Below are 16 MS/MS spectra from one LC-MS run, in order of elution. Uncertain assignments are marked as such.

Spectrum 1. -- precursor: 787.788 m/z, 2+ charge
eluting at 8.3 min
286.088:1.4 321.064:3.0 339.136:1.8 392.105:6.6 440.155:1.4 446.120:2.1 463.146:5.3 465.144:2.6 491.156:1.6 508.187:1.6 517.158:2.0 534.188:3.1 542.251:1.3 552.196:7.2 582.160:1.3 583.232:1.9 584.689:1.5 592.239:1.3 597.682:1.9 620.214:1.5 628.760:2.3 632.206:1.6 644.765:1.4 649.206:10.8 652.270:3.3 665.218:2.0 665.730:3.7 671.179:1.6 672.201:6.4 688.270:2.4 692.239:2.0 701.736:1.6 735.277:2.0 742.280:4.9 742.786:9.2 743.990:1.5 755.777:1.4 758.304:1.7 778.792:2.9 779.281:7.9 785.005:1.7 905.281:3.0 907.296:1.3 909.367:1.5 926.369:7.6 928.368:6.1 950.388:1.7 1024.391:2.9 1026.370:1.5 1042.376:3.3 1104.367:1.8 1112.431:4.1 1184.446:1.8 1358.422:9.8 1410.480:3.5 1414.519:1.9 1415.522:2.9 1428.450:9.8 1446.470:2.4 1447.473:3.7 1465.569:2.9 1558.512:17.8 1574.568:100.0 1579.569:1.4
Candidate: C[Carbamidomethyl]C[Carbamidomethyl]AAADPHEC[Carbamidomethyl]YAK, carrying a sodium ion in place of a proton (+21.982 Da) at an undetermined site
Confidence: good, 90%
Protein match: Albumin (ALB, P02768); Observed mass: 1573.561 Da
Assignments:
y7	926.37
y9	1112.43
y10++	592.24
y12	1414.52
b2	321.06
b3	392.11
b4	463.15
b5	534.19
b6	649.21
b10++	597.68
b12	1428.45
y7-NH3	909.37
y8-NH3	1024.39
y10-H2O++	583.23
b12-H2O	1410.48
parent-H2O++	778.79
parent-NH3++	779.28
parent	1574.57
y12 iso1	1415.52

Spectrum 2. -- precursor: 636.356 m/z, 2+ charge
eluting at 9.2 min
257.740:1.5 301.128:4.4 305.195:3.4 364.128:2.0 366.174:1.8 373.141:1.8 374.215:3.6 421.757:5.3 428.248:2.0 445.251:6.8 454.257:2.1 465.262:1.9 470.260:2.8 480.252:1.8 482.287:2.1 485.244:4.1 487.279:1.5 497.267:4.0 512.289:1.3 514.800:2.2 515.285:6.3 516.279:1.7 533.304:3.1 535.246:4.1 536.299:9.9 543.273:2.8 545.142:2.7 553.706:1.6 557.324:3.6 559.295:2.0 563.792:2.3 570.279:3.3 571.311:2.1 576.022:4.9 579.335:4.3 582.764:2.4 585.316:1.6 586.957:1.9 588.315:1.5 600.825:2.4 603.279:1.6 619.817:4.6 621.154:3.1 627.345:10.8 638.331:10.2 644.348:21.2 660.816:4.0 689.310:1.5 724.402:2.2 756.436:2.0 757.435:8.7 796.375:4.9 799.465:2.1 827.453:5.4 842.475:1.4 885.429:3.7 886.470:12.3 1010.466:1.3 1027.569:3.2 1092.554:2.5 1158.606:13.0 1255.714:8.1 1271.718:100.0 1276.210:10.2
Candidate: LSK[Carbamidomethyl]ELQAAQAR
Confidence: fair, 75%
Observed mass: 1270.697 Da
Assignments:
y3	374.22
y4	445.25
y5	516.28
y6	644.35
y7	757.44
y8	886.47
y9++	536.30
y10	1158.61
b4	515.29
b6	756.44
b7	827.45
y10-NH3++	571.31
b4-H2O	497.27
a7	799.47
parent-H2O++	627.35
internal K[Carbamidomethyl]EL	428.25

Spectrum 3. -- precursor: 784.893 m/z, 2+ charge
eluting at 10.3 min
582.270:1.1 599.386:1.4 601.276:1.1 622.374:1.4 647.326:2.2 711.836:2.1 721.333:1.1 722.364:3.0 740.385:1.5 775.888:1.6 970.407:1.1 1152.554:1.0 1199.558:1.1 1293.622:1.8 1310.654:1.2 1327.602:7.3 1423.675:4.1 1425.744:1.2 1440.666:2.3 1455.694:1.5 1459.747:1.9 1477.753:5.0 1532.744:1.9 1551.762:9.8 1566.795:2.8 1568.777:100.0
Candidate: LKEC[Carbamidomethyl]C[Carbamidomethyl]EKPLLEK plus a sodium ion in place of a proton (+21.982 Da), site not determined
Confidence: tentative, 40%
Observed mass: 1567.771 Da
Assignments:
y5	599.39
y10	1327.60
y11	1455.69
b7	970.41
b10	1293.62
b10++	647.33
b11++	711.84
b9-NH3++	582.27
parent-H2O++	775.89
parent	1568.78

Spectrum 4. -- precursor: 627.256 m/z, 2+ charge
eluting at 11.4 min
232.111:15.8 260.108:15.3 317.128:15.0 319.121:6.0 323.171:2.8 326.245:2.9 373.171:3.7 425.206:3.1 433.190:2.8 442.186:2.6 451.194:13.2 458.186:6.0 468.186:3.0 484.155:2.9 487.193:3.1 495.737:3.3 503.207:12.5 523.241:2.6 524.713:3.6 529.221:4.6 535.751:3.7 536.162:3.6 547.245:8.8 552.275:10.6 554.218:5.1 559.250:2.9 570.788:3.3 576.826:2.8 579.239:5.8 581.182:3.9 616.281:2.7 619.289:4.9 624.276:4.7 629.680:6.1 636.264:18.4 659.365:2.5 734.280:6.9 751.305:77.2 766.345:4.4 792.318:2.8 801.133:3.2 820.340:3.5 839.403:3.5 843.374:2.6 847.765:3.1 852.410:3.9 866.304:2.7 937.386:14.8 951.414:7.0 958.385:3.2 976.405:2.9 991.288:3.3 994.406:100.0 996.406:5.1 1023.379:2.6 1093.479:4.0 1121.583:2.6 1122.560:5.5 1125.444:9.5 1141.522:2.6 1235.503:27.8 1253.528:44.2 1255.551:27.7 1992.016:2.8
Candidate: C[Carbamidomethyl]VGWN[Deamidated]GQC[Carbamidomethyl]SGK
Confidence: fair, 65%
Next best: C[Carbamidomethyl]VGWNGQ[Deamidated]C[Carbamidomethyl]SGK - speculative, 30%
The fragments leave the site open.
Protein match: Properdin (CFP, P27918); Observed mass: 1252.497 Da
Assignments under the best match:
y4	451.19
y7	751.31
y8	937.39
y9	994.41
y10	1093.48
y10++	547.25
b2	260.11
b3	317.13
b4	503.21
y4-H2O	433.19
y7-NH3	734.28
y9-H2O	976.41
a2	232.11
internal WN[Deamidated]GQ	487.19

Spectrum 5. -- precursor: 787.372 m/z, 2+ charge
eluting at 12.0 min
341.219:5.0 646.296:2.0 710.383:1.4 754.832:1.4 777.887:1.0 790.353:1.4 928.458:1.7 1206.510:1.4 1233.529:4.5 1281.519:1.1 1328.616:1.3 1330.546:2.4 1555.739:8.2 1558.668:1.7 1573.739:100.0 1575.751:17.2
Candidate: ITC[Carbamidomethyl]RN[Deamidated]GQWSEPPK
Confidence: tentative, 55%
Observed mass: 1572.729 Da
Assignments:
y3	341.22
y8	928.46
b5	646.30
b10	1233.53
parent	1573.74

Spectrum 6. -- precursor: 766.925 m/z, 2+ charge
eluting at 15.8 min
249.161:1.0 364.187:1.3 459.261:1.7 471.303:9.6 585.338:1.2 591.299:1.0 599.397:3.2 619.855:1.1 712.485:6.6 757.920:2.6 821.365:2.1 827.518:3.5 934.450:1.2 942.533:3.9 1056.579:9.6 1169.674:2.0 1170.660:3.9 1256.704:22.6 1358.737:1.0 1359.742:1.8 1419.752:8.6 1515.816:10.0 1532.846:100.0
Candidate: none found
Observed mass: 1531.835 Da

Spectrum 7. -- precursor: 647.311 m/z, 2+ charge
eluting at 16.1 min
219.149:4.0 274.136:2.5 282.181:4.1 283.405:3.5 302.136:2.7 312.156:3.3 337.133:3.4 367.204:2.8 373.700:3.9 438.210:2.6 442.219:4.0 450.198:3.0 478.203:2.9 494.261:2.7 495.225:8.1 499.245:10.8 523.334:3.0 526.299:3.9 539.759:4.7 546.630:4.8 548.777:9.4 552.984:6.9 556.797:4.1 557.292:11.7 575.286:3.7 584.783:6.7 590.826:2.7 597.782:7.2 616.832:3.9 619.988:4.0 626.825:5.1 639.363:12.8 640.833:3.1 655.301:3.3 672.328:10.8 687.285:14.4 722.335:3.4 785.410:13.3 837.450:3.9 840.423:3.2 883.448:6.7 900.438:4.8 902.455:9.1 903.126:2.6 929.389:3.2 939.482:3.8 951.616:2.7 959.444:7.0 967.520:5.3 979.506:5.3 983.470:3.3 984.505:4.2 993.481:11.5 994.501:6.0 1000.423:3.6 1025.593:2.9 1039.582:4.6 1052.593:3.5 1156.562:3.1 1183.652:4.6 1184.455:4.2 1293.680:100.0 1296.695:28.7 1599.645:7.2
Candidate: HYEEQIEAFK
Confidence: fair, 70%
Observed mass: 1292.607 Da
Assignments:
y4	494.26
y8	993.48
y9	1156.56
b5	687.29
b7	929.39
b8	1000.42

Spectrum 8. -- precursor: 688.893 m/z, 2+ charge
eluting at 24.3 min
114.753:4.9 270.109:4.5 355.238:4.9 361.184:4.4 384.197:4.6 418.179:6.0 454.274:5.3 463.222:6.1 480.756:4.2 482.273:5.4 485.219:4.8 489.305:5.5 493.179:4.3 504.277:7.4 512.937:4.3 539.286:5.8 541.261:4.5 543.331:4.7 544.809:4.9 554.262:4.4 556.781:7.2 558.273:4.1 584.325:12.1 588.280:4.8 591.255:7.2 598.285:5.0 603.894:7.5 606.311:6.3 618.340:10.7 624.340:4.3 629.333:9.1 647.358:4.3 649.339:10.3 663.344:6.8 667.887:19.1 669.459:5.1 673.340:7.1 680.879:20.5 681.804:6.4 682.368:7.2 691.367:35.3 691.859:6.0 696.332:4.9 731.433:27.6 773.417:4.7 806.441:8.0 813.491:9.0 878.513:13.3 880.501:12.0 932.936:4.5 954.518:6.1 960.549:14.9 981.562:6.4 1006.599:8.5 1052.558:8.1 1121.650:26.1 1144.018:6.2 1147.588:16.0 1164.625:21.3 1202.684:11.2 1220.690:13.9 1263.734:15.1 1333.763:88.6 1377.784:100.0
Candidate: [Carbamyl]-LVDKFLEDVKK
Confidence: tentative, 40%
Observed mass: 1375.771 Da
Assignments:
y4	489.31
y5	618.34
y6	731.43
y7	878.51
y8	1006.60
y10	1220.69
y10-H2O	1202.68
b5-NH3	629.33

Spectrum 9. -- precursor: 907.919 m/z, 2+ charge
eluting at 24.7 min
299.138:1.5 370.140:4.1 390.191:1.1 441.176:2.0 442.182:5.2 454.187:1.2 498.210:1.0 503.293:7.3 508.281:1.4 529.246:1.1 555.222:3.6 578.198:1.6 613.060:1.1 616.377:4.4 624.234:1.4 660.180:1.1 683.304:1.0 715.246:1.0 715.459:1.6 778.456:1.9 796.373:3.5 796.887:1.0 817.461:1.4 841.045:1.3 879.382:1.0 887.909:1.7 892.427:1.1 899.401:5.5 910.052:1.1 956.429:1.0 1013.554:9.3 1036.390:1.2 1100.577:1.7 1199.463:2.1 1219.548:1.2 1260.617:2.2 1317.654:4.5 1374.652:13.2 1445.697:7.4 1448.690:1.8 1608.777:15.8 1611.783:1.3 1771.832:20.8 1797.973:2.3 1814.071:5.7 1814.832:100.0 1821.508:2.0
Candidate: [Carbamyl]-YYAGGC[Carbamidomethyl]SPHYILNTR
Confidence: good, 85%
Modifications: carbamylation on the N-terminus and carbamidomethylation on C6; Monoisotopic mass: 1813.8206 Da; Cleavages seen: 10 of 14; Protein match: Complement component C8 beta chain (C8B, P07358); Observed mass: 1813.823 Da
Assignments:
y4	503.29
y5	616.38
y8	1013.55
y9	1100.58
y10	1260.62
y11	1317.65
y12	1374.65
y13	1445.70
y14	1608.78
b2	370.14
b3	441.18
b5	555.22
b6	715.25
b9	1036.39
b10	1199.46
y14-NH3++	796.37
parent-NH3++	899.40
parent	1814.83

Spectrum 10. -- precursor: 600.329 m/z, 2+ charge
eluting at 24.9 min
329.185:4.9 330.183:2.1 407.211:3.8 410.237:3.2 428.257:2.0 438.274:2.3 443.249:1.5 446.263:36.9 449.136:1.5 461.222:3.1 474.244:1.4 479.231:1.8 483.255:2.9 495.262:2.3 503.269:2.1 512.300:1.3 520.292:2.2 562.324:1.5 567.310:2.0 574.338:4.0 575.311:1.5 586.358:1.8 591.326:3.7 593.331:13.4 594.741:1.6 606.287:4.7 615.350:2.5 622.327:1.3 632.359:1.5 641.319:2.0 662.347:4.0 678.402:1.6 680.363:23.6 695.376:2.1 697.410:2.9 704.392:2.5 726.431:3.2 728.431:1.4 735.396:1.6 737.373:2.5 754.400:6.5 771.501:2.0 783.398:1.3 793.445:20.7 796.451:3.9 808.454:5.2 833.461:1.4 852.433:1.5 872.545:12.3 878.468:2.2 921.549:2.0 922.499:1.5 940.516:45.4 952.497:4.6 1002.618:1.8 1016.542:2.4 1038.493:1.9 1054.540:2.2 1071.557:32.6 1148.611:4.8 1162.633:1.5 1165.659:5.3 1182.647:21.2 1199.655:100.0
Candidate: FKMLSFGVSAL
Confidence: tentative, 50%
Observed mass: 1198.643 Da
Assignments:
y5	446.26
y6	593.33
y7	680.36
y8	793.45
b3	407.21
b4	520.29
b6	754.40
y5-H2O	428.26
y6-H2O	575.31
y7-H2O	662.35
b4-NH3	503.27
b6-NH3	737.37
parent-H2O++	591.33
parent	1199.66
internal MLSF	479.23

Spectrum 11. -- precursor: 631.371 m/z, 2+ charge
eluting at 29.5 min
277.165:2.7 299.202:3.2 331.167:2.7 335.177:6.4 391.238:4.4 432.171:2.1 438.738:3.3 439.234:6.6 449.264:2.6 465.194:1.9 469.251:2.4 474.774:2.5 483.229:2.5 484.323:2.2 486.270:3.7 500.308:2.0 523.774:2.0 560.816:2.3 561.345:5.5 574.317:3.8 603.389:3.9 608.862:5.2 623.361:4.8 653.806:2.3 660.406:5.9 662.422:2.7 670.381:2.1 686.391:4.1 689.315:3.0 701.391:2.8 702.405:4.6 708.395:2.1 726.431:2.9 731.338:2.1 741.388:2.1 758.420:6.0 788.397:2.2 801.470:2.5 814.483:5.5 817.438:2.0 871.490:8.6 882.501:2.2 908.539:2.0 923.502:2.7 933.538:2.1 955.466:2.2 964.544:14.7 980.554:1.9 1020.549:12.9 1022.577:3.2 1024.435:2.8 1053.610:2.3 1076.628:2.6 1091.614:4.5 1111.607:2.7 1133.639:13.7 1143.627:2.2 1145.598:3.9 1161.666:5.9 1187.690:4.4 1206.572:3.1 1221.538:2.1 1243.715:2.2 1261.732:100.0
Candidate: KLSSWVLLM[Carbamidomethyl]K
Confidence: fair, 70%
Observed mass: 1260.727 Da
Assignments:
y2	335.18
y4	561.35
y5	660.41
y7	933.54
y8	1020.55
y9	1133.64
b6	701.39
b7	814.48
parent	1261.73

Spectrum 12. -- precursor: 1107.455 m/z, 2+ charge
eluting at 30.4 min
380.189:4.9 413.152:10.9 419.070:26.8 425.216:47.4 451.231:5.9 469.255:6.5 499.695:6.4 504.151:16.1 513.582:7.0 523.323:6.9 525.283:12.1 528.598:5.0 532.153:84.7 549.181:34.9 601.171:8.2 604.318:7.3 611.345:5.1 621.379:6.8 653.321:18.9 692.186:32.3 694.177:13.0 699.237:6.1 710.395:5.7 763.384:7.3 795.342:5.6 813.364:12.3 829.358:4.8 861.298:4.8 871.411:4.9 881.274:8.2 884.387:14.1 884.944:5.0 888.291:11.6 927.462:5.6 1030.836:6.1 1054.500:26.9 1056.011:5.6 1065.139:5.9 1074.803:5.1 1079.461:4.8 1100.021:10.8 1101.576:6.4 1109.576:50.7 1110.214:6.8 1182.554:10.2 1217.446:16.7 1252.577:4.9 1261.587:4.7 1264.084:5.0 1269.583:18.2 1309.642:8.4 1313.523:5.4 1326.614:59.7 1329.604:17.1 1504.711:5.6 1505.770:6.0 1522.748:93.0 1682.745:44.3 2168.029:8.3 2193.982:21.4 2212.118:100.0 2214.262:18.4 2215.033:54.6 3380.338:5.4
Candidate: C[Pyro-carbamidomethyl]DC[Carbamidomethyl]IC[Carbamidomethyl]PVGSQGLAC[Carbamidomethyl]EVSYR
Confidence: fair, 75%
Observed mass: 2212.895 Da
Assignments:
y3	425.22
y5	653.32
y6	813.36
y7	884.39
y9	1054.50
y10	1182.55
y11	1269.58
y12	1326.61
y14	1522.75
y15	1682.75
b3	419.07
b4	532.15
b5	692.19
b7	888.29
b11	1217.45
y6-H2O	795.34
y11-NH3	1252.58
y14-H2O	1504.71
internal DC[Carbamidomethyl]IC[Carbamidomethyl]	549.18

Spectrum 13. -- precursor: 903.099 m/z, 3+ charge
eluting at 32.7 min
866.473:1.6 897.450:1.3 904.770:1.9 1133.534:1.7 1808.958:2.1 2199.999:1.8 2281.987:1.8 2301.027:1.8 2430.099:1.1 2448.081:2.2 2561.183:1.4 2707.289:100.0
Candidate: [Carbamidomethyl]-LVRPEVDVMC[Carbamidomethyl]TAFHDNEETFLK
Confidence: speculative, 30%
Observed mass: 2706.275 Da
Assignments:
y19	2281.99
b7	866.47
b18	2200.00
b19	2301.03
b20	2448.08
b21	2561.18
b20-H2O	2430.10
parent	2707.29

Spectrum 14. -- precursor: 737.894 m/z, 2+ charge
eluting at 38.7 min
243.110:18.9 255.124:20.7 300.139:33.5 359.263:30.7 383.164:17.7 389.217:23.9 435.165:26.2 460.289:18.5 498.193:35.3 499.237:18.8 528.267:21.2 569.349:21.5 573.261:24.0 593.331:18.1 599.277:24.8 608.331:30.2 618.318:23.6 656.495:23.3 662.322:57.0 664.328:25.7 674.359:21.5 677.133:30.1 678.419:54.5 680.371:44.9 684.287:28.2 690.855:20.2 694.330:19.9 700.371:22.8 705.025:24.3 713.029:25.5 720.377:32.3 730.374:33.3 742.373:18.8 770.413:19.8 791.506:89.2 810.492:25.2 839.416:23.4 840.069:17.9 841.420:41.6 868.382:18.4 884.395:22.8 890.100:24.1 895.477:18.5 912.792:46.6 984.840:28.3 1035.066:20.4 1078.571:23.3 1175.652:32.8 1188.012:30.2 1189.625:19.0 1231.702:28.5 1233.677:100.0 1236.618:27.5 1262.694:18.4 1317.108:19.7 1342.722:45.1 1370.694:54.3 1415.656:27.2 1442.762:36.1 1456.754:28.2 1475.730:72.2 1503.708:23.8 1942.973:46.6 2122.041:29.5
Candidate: NQGN[Ammonia-loss]TWLTAFVLK
Confidence: speculative, 35%
Observed mass: 1473.773 Da
Assignments:
y3	359.26
y6	678.42
y7	791.51
y10	1175.65
b2	243.11
b5	498.19
b6	684.29
y11-NH3++	608.33
y12-H2O	1342.72

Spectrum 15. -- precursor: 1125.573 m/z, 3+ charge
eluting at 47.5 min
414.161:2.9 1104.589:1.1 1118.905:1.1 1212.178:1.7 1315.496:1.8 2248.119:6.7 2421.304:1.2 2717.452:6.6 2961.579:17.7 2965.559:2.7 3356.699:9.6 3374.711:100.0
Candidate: NPSDPM[Oxidation]PQAPALW[Dioxidation]IETTAYALLHLLLHEGK
Confidence: speculative, 20%
Next best: NPSDP[Oxidation]MPQAPALW[Dioxidation]IETTAYALLHLLLHEGK - speculative, 5%
The fragments leave the site open.
Observed mass: 3373.697 Da
Assignments under the best match:
y21	2421.30
y24	2717.45
y26	2961.58
b4	414.16
parent	3374.71

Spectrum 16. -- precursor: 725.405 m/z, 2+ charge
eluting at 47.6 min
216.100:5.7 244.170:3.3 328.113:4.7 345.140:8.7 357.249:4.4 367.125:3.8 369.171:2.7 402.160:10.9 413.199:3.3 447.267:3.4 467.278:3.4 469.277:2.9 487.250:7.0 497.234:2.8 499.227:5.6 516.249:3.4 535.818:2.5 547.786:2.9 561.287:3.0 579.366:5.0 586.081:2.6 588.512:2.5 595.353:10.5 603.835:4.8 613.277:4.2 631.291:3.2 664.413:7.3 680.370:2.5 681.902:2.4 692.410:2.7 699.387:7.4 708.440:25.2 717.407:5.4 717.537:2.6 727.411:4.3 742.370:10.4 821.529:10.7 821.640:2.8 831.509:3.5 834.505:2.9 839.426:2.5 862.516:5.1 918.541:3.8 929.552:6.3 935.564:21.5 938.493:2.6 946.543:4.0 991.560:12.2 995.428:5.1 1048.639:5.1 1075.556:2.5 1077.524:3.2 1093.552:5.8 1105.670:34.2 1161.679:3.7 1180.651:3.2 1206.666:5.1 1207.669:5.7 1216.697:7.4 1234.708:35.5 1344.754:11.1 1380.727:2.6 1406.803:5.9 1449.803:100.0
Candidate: SQEGINILTHLPK
Confidence: firm, 99%
Modifications: none; Monoisotopic mass: 1448.7987 Da; Cleavages seen: 10 of 12; Protein match: Complement C5 (C5, P01031); Observed mass: 1448.795 Da
Assignments:
y2	244.17
y3	357.25
y5	595.35
y6	708.44
y7	821.53
y8	935.56
y9	1048.64
y10	1105.67
y11	1234.71
y12++	681.90
b2	216.10
b3	345.14
b4	402.16
b7	742.37
b10	1093.55
b11	1206.67
b11++	603.84
y8-NH3	918.54
y11-H2O	1216.70
y12-H2O	1344.75
b3-NH3	328.11
b5-H2O	497.23
b9-H2O	938.49
b10-H2O	1075.56
parent	1449.80
b11 iso1	1207.67

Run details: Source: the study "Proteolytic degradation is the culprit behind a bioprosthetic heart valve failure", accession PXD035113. Sample source (organism): Homo sapiens. The peptides result from digestion with trypsin. The data come from maXis.